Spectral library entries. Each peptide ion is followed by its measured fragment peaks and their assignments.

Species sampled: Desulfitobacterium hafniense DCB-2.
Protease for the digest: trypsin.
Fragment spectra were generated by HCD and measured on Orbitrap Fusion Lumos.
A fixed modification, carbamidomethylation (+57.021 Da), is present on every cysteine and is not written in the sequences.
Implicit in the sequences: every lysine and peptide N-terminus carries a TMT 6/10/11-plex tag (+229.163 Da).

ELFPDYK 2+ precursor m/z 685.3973
101.072; 99
102.056; 179 "imm(E)"
110.072; 169
120.082; 287 "imm(F)"
136.077; 104 "imm(Y)"
158.093; 91
166.088; 120
173.151; 64
175.120; 281
178.252; 539
186.154; 67
197.130; 81
199.073; 65
223.109; 96
230.172; 999 "tag ion"
248.645; 957
257.159; 68
273.215; 99
297.158; 68
301.210; 147
321.179; 74
331.221; 178 "a1"
343.258; 78
359.216; 259 "b1"
372.247; 91
376.279; 257 "y1"
429.270; 142
430.290; 118
434.264; 107
444.306; 123 "a2"
471.272; 275
472.302; 238 "b2"
487.313; 91
496.284; 742
502.323; 73
512.308; 104
530.319; 229
531.338; 132
539.344; 255 "y2"
582.304; 101
591.374; 70 "a3"
594.297; 104
610.327; 78
619.371; 148 "b3"
628.339; 92
631.368; 93
659.362; 321
669.365; 102
723.339; 82
728.385; 159
746.395; 156
751.426; 259 "y4"
756.399; 128
795.906; 82
815.417; 150
831.452; 135 "b5"
833.427; 106
845.940; 67
949.469; 95
962.471; 89
1048.527; 66
1049.522; 105
1066.533; 112
1212.664; 77
ID confidence: fairly confident

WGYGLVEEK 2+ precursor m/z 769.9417
136.077; 43 "imm(Y)"
173.151; 64
175.120; 21
175.158; 28
176.161; 68
178.249; 97
178.256; 85
186.154; 66
188.161; 76
230.172; 999 "tag ion"
278.115; 34 "int GYG"
343.257; 36
376.279; 286 "y1"
388.258; 112 "a1"
416.254; 114 "b1"
416.311; 26
473.275; 126 "b2"
505.323; 131 "y2"
534.349; 240
548.279; 69
608.344; 82 "a3"
616.354; 27 "y3-18"
634.366; 129 "y3"
636.339; 92 "b3"
649.376; 37
669.367; 27
691.300; 26
693.362; 159 "b4"
716.421; 33
719.891; 63
733.435; 102 "y4"
760.893; 30
760.937; 27 "parent-18^2"
778.451; 98 "a5"
804.385; 20
806.446; 172 "b5"
846.520; 42 "y5"
862.428; 30
877.522; 28 "a6"
890.424; 64
903.542; 125 "y6"
905.434; 34
905.515; 129 "b6"
988.539; 24
1005.451; 288
1034.559; 105 "b7"
1062.474; 27
1066.607; 45 "y7"
1123.628; 211 "y8"
1135.610; 21 "a8"
1163.519; 28
1163.604; 55 "b8"
1181.529; 48
1181.616; 36
1281.650; 28
1309.710; 65
1363.641; 26
1363.744; 22
1365.658; 25
1380.653; 40
1380.747; 153
1381.654; 97
1383.673; 88
1384.757; 76
ID confidence: confident

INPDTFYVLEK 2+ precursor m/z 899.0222
120.082; 25 "imm(F)"
136.077; 43 "imm(Y)"
173.151; 47
175.157; 25
176.161; 36
178.252; 57
186.154; 48
188.161; 47
212.104; 28 "int NP"
213.088; 34 "int PD"
230.172; 999 "tag ion"
296.126; 49 "int PDT-18"
314.137; 58 "int PDT"
315.262; 281 "a1"
343.257; 291 "b1"
376.279; 246 "y1"
410.170; 27
411.154; 28
412.190; 25 "int TFY"
428.180; 23 "int NPDT"
429.306; 76 "a2"
433.211; 20
457.301; 340 "b2"
461.206; 29 "int PDTF"
487.312; 21 "y2-18"
505.323; 164 "y2"
554.356; 25 "b3"
596.276; 41
618.408; 214 "y3"
624.271; 45 "int PDTFY"
669.383; 210 "b4"
717.477; 118 "y4"
724.344; 24
752.419; 22 "b5-18"
770.431; 86 "b5"
872.482; 30
880.542; 90 "y5"
881.545; 100 "y5 iso1"
889.505; 49 "a6"
890.511; 70 "parent-17^2"
917.500; 118 "b6"
1027.610; 42 "y6"
1028.614; 67
1052.570; 41 "a7"
1053.573; 68
1080.565; 118 "b7"
1081.568; 172
1128.660; 59 "y7"
1129.662; 107
1152.643; 28
1179.634; 65 "b8"
1180.637; 112
1244.690; 28
1293.721; 48
1340.740; 52 "y9"
1341.743; 159
1422.766; 37
1438.762; 23
1440.774; 24
1454.784; 21 "y10"
1455.787; 90
1466.754; 27
1639.908; 49
1642.916; 49
ID confidence: confident

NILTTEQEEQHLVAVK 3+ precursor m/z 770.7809
101.072; 55 "imm(Q)"
102.056; 53 "imm(E)"
110.072; 585 "imm(H)"
220.121; 44
221.105; 91
223.157; 125 "int HL-28"
230.172; 314 "tag ion"
231.099; 47 "int TE"
240.100; 96 "int EQ-18"
241.084; 88
249.100; 93
251.152; 130 "int HL"
258.111; 129 "int EQ"
266.127; 41 "int QH"
316.221; 51 "a1"
332.211; 55
344.216; 280 "b1"
368.735; 63
369.144; 56 "int EQE-18"
376.279; 535 "y1"
377.740; 59
379.212; 40 "int QHL"
387.154; 58 "int EQE"
395.171; 44 "int EQH"
429.306; 155 "a2"
442.262; 74
448.304; 39 "y6^2"
457.301; 355 "b2"
475.349; 399 "y2"
546.386; 795 "y3"
570.386; 440 "b3"
579.819; 55
627.408; 39
645.455; 999 "y4"
653.424; 66 "b4-18"
671.435; 364 "b4"
728.457; 37
754.393; 40
754.473; 145 "b5-18"
754.901; 85
758.540; 535 "y5"
762.903; 67
763.404; 78
768.391; 58 "b11-17^2"
772.484; 246 "b5"
776.901; 145 "b11^2"
819.947; 37
833.443; 47 "b12^2"
833.945; 77 "b12^2 iso1"
873.532; 65 "a6"
883.516; 62 "b6-18"
895.600; 163 "y6"
901.527; 426 "b6"
918.554; 57
1001.592; 46 "a7"
1029.586; 255 "b7"
1130.636; 36 "a8"
1158.630; 224 "b8"
1259.678; 39 "a9"
1287.673; 302 "b9"
1304.700; 89
1387.737; 63 "a10"
1398.714; 47 "b10-17"
1415.733; 295 "b10"
ID confidence: confident

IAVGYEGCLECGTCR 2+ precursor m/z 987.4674
110.072; 53
112.088; 33 "imm(R-17)"
133.044; 82 "imm(C(cam))"
136.077; 72 "imm(Y)"
158.093; 45 "y1-17"
173.151; 42
175.120; 151 "y1"
176.161; 40
178.248; 77
178.254; 419
186.155; 53
188.161; 56
188.167; 39
193.098; 33
218.060; 33 "int GC"
230.172; 999 "tag ion"
230.178; 120
239.708; 32
246.130; 34
315.262; 354 "a1"
318.125; 126 "y2-17"
319.109; 49 "int CGT"
329.093; 56 "int EGC-18"
335.152; 44 "y2"
342.273; 34
343.257; 406 "b1"
347.105; 46 "int EGC"
386.299; 105 "a2"
403.166; 42 "int CLE"
414.295; 467 "b2"
419.175; 45 "y3-17"
485.368; 37 "a3"
493.222; 62 "y4"
510.232; 35
510.262; 37
513.363; 137 "b3"
570.387; 136 "b4"
636.226; 81 "y5-17"
653.253; 145 "y5"
705.456; 50 "a5"
733.449; 68 "b5"
782.297; 41 "y6"
849.571; 32
862.491; 56 "b6"
863.495; 58 "b6 iso1"
919.515; 42 "b7"
1052.553; 64
1079.550; 60 "b8"
1080.546; 101
1112.436; 100 "y9"
1113.434; 127 "y9 iso1"
1241.471; 37 "y10"
1242.482; 48 "y10 iso1"
1362.516; 33
1461.561; 68 "y12"
1462.566; 173
1561.634; 85
1632.668; 150
1745.756; 40
1816.792; 84
1819.808; 54
1837.582; 31
1884.618; 32
1953.756; 33
ID confidence: confident